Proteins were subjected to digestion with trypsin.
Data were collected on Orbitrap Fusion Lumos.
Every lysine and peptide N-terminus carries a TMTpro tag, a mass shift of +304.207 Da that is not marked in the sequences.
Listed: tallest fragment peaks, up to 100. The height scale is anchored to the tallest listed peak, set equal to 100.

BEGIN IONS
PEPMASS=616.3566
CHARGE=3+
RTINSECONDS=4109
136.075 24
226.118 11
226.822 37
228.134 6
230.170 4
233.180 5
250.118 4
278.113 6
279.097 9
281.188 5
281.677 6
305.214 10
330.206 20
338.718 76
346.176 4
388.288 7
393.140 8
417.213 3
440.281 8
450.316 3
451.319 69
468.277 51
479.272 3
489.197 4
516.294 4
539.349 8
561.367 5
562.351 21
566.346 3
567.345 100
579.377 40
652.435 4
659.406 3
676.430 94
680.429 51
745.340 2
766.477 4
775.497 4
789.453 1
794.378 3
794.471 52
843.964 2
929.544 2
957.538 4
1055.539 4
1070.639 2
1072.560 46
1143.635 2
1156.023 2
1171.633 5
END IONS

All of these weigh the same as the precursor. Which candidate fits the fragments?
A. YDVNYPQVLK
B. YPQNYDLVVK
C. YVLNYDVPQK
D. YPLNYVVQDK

Answer: C

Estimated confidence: 0.99
Ions assigned:
b2+	567.35
y3+	676.43
y3++	338.72
y1+	451.32
b4+	794.47
b1+	468.28
b3+	680.43
b6+	1072.56
y2+	579.38
immonium Y	136.08
y2-NH3+	562.35
y3-NH3++	330.21
int(PQ)	226.12
intact tag	305.21
int(YD)	279.10
a1+	440.28
int(NYD)	393.14
a2+	539.35
y2-NH3++	281.68
int(NY)	278.11
int(LN)	228.13
y2-H2O+	561.37
b7+	1171.63
b6-NH3+	1055.54
int(NY-CO)	250.12
y4+	775.50
a3+	652.44
b5+	957.54
a4+	766.48
y3-NH3+	659.41
a5+	929.54
a7+	1143.64